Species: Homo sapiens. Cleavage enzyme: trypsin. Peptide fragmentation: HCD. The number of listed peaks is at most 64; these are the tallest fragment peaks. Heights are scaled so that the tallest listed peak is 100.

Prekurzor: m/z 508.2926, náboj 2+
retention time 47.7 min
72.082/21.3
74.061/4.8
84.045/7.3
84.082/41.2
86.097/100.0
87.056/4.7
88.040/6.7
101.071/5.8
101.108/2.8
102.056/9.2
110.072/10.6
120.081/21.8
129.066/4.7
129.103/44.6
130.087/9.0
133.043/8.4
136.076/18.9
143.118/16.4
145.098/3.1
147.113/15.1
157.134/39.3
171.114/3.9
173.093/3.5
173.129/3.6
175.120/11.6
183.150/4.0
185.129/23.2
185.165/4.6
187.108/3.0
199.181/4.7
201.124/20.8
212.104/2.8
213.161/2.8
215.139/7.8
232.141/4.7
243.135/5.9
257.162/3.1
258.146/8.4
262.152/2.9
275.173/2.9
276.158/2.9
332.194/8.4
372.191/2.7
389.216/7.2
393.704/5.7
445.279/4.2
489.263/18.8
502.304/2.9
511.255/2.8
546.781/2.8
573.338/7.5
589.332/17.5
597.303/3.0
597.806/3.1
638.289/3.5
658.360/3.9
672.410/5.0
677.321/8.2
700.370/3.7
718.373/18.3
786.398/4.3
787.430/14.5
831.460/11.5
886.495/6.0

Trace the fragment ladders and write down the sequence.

Precursor m/z 508.2926 at 2+ works out to 1014.571 Da neutral mass.

y ladder, read from the C-terminal end, beginning with water plus a proton (19.018):
y1 147.113: +128.095 = K
y2 275.173: +128.060 = Q
y3 389.216: +114.043 = N
y4 502.304: +113.088 = L/I
y5 589.332: +87.028 = S
y6 718.373: +129.041 = E
y7 831.460: +113.087 = L/I
From the last y ion to the whole peptide (MH+): 184.12 = a gap that fits A + L/I (order open)

That gives [184.12 Da]LESLNQK; these steps do not settle the rest. L is written for L/I.

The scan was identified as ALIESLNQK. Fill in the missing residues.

Gap 184.12 -> AL (184.121)
Total: 1014.571 Da calculated, 1014.571 Da from the precursor.

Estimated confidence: 99%
Peak assignments:
86.097: imm L/I
129.103: y1-H2O
84.082: imm K-NH3
157.134: a2
185.129: b2
718.373: y6
589.332: y5
147.113: y1
831.460: y7
102.056: imm E
130.087: y1-NH3
258.146: y2-NH3
84.045: imm E-H2O
389.216: y3
101.071: imm Q
87.056: imm N
700.370: y6-H2O
257.162: y2-H2O
502.304: y4
275.173: y2
101.108: imm K
372.191: y3-NH3